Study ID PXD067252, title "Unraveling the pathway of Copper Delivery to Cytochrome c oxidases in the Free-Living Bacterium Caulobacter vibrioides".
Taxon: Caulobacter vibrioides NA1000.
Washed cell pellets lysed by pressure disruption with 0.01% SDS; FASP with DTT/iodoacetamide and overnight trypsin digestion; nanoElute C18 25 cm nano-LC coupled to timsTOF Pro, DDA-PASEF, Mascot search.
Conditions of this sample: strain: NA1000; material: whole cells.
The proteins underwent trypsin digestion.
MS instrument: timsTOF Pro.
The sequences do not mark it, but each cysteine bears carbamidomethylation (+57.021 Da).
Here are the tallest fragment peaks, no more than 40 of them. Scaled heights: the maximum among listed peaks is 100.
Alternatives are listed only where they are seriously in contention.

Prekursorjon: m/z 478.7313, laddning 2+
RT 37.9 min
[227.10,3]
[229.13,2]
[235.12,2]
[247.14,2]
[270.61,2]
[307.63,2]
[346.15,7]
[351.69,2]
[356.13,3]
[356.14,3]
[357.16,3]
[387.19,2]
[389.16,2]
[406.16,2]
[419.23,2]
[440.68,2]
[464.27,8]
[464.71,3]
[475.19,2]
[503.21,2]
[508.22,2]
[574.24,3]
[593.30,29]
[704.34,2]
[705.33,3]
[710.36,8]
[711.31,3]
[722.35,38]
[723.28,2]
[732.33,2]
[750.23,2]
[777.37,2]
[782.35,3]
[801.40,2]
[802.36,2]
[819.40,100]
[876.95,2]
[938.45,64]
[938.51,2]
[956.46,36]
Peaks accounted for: 464.27 [y4], 593.30 [y5 +E], 722.35 [y6 +E], 819.40 [y7 +P], 235.12 [b2 +HP], 711.31 [b6], 782.35 [b7 +A], 229.13 [y2-17], 704.34 [y6-18], 802.36 [y7-17], 346.15 [b3-18], 475.19 [b4-18], 956.46 [prec], 227.10 [int PE], 356.14 [int PEE], 503.21 [int PEEF]
Candidate: HPEEFAAR (confident, 99%)
Modified residues: none; Calculated monoisotopic mass: 955.4512 Da; Precursor error: -3.3 ppm; Protein's organism: Caulobacter vibrioides; Specificity: one end was not made by the enzyme; Order taken from the database: F5-A6